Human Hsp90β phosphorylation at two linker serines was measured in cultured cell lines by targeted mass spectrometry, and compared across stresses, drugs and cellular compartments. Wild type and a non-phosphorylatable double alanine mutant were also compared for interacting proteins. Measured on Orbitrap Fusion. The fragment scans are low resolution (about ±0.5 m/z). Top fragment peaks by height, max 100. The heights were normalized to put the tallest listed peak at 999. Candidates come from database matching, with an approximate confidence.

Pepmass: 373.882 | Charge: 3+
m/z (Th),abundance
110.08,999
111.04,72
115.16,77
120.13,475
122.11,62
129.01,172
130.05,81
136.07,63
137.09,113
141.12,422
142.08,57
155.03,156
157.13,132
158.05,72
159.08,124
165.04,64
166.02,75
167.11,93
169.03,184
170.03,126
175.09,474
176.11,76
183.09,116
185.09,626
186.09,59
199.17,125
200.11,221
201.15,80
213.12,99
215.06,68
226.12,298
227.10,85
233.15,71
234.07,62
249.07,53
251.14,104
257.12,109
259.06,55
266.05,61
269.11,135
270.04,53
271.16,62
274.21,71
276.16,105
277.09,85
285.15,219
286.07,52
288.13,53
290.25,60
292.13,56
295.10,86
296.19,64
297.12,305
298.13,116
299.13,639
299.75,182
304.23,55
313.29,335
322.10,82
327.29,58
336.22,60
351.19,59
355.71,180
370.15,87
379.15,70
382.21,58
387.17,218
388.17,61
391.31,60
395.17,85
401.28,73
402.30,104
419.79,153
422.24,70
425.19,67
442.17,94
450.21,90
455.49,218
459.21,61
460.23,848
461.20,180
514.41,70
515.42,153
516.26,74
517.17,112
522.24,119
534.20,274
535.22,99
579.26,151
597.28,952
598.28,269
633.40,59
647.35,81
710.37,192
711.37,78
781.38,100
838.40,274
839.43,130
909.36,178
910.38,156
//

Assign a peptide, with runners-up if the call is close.
LPAGAIHFQR[Label:13C(6)15N(4)], probability 0.99

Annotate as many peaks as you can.
185.09 -> y1; 313.29 -> y2; 157.13 -> y2++; 460.23 -> y3; 597.28 -> y4; 299.13 -> y4++; 710.37 -> y5; 355.71 -> y5++; 781.38 -> y6; 391.31 -> y6++; 838.40 -> y7; 419.79 -> y7++; 455.49 -> y8++; 167.11 -> y1-H2O; 295.10 -> y2-H2O; 442.17 -> y3-H2O; 579.26 -> y4-H2O; 395.17 -> b8-H2O++; 183.09 -> a2; 110.08 -> imm. H; 120.13 -> imm. F; 461.20 -> y3 isotope; 598.28 -> y4 isotope; 711.37 -> y5 isotope; 839.43 -> y7 isotope

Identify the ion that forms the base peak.
The peak at m/z 110.08 comes from imm. H, that is, the immonium ion of histidine.

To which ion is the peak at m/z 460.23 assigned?
The signal at m/z 460.23 is annotated y3: the last 3 residues (FQR), charge 1+.